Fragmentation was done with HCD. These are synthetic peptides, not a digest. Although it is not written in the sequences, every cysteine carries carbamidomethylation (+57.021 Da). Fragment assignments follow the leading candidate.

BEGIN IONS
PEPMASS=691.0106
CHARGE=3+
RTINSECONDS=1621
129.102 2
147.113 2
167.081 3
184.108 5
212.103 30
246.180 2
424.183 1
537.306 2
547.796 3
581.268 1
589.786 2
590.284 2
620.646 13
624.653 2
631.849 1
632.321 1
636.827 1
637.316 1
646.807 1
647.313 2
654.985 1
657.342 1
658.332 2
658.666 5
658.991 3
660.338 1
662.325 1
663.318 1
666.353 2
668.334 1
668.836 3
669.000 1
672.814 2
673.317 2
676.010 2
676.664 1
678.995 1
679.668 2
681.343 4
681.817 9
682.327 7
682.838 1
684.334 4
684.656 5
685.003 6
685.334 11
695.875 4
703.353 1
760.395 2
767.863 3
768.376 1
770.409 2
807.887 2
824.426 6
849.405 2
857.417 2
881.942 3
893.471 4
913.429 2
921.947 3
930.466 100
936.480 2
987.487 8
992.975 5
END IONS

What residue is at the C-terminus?
Lysine, symbol K.

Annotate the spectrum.
147.113 y1 +K, 246.180 y2 +V, 537.306 y4 +YQ, 666.353 y5 +E, 893.471 y7 +NL, 631.849 y10^2 +RNV, 695.875 y11^2 +Q, 760.395 y12^2 +E, 824.426 y13^2 +Q, 881.942 y14^2 +D, 930.466 y15^2 +P, 620.646 y15^3, 987.487 y16^2 +N, 212.103 b2 +PN, 424.183 b4 +PD, 589.786 b10^2, 646.807 b11^2 +N, 703.353 b12^2 +L, 767.863 b13^2 +E, 849.405 b14^2 +Y, 913.429 b15^2 +Q, 129.102 y1-H2O, 921.947 y15-NH3^2, 581.268 b10-NH3^2, 184.108 a2, 685.003 prec-H2O^3, 685.334 prec-NH3^3, 590.284 b10^2 iso1, 647.313 b11^2 iso1

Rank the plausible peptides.
PNPDQEQRNVNLEYQVK
Confidence in the match: firm, 99%